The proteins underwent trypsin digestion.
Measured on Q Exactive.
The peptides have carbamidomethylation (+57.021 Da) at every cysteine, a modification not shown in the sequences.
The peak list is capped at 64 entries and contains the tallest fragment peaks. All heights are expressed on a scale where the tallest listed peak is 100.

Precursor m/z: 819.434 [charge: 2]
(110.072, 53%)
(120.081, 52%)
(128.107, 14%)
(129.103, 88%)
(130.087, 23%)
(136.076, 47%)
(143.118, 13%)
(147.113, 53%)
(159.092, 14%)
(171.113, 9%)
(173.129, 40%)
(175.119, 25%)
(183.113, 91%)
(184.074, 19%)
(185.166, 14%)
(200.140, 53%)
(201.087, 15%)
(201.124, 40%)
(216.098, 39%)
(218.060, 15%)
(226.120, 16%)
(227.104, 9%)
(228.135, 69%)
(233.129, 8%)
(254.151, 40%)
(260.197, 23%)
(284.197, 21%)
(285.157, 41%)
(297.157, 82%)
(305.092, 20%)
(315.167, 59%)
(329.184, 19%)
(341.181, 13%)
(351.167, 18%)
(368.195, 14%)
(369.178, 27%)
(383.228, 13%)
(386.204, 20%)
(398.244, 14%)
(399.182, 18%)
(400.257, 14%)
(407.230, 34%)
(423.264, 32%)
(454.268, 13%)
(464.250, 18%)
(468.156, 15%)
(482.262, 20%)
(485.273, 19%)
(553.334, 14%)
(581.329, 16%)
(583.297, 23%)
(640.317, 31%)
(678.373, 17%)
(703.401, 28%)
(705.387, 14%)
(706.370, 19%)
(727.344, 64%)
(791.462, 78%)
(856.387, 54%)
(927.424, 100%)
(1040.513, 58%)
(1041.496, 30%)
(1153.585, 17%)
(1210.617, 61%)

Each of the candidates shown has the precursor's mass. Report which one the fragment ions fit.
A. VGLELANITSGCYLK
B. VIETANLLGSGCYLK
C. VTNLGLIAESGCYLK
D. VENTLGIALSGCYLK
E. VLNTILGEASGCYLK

C fits best.

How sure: 0.99
Matched peaks: 129.103 -> y1-H2O+ | 130.087 -> y1-NH3+ | 136.076 -> imm(Y) | 143.118 -> internal LG-CO | 147.113 -> y1+ | 171.113 -> internal LG | 173.129 -> a2+ | 183.113 -> b2-H2O+ | 200.140 -> internal NL-CO | 201.087 -> internal AE | 201.124 -> b2+ | 216.098 -> internal TN | 218.060 -> internal GC | 228.135 -> internal NL | 260.197 -> y2+ | 284.197 -> internal LGL | 285.157 -> internal NLG | 297.157 -> b3-H2O+ | 305.092 -> internal SGC | 315.167 -> b3+ | 329.184 -> internal TNL | 386.204 -> internal TNLG | 398.244 -> internal NLGL | 423.264 -> y3+ | 468.156 -> internal SGCY | 485.273 -> b5+ | 581.329 -> b6-NH3+ | 583.297 -> y4+ | 640.317 -> y5+ | 727.344 -> y6+ | 856.387 -> y7+ | 927.424 -> y8+ | 1040.513 -> y9+ | 1153.585 -> y10+ | 1210.617 -> y11+